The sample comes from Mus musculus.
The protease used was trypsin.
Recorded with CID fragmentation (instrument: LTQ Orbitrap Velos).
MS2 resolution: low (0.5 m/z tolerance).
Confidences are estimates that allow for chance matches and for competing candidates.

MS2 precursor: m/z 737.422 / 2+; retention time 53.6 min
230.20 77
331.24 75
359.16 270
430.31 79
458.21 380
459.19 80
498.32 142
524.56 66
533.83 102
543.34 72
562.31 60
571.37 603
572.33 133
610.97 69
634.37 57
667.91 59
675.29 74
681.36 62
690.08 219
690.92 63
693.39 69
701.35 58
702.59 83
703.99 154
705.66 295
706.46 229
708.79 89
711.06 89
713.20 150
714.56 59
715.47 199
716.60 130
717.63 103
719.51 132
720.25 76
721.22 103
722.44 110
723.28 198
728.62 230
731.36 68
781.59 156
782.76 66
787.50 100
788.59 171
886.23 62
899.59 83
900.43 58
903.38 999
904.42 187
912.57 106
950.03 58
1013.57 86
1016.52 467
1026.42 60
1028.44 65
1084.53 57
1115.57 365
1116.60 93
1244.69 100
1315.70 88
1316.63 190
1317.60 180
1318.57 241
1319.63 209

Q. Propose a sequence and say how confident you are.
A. (tmt)-EVLPLMTAAGSR (very high, 99%)

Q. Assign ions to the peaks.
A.
ion	m/z
a1	331.24
b1	359.16
a2	430.31
b2	458.21
b2 isotope	459.19
a3	543.34
y6	562.31
b3	571.37
b3 isotope	572.33
y7-H2O	675.29
y7	693.39
p-H2O++	728.62
b5	781.59
b5 isotope	782.76
y9	903.38
y9 isotope	904.42
b6	912.57
b7	1013.57
y10	1016.52
b8	1084.53
y11	1115.57
y11 isotope	1116.60

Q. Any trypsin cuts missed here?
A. Missed cleavages: none.

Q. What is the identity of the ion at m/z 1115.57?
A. m/z 1115.57 = y11; the last 11 residues (VLPLMTAAGSR), charge 1+.

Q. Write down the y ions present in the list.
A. y6, y7, y9, y10 and y11.

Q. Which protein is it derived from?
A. NLR family member X1 (Nlrx1, Q3TL44), residues 225 to 236.